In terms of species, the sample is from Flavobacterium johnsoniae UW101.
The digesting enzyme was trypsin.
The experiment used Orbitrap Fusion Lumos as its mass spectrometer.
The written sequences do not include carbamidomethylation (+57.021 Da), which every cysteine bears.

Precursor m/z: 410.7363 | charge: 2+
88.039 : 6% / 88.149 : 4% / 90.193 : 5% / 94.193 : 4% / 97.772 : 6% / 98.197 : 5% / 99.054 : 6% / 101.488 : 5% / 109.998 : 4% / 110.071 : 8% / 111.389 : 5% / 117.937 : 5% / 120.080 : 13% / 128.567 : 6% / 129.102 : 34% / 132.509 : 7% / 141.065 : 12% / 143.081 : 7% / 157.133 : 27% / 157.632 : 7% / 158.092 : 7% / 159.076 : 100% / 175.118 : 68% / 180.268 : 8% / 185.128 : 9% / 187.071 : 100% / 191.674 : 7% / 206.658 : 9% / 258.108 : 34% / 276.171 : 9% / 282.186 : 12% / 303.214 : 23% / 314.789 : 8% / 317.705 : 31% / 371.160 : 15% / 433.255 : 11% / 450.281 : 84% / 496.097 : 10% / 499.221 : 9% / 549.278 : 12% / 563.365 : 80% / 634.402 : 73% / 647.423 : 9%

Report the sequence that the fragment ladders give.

Precursor neutral mass is 819.458 Da (m/z 410.7363, charge state 2+).

The y ladder begins at 19.018 (water plus a proton) and is read from the C-terminus:
y1 175.118: +156.100 = R
y2 303.214: +128.096 = K
y3 450.281: +147.067 = F
y4 563.365: +113.084 = L/I
y5 634.402: +71.037 = A
From the final y ion to the whole peptide (MH+): 186.06 = possibly W, or A + D, or E + G (order not shown)

b ions read from the N-terminal end; the starting point is a proton (1.007):
b? 187.071: +186.064 = possibly W, or A + D, or E + G (order not shown)
b? 258.108: +71.037 = A

Combined: <gap 186.064>ALFKR. These steps give only the mass of each gap. L = Leu or Ile.

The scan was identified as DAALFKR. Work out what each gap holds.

The gap of 186.064 is DA, calculated 186.064.
Total: 819.460 Da calculated, 819.458 Da from the precursor.

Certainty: very strong, 99%
Fragment assignments: 187.07: b_2, 159.08: a_2, 450.28: y_3, 563.37: y_4, 634.40: y_5, 175.12: y_1, 258.11: b_3, 317.71: y_5(2+), 157.13: AL-CO internal, 303.21: y_2, 120.08: imm. F, 282.19: y_4(2+), 433.26: y_3-NH3, 185.13: AL internal, 276.17: FK internal, 143.08: AA internal, 158.09: y_1-NH3, 88.04: a_1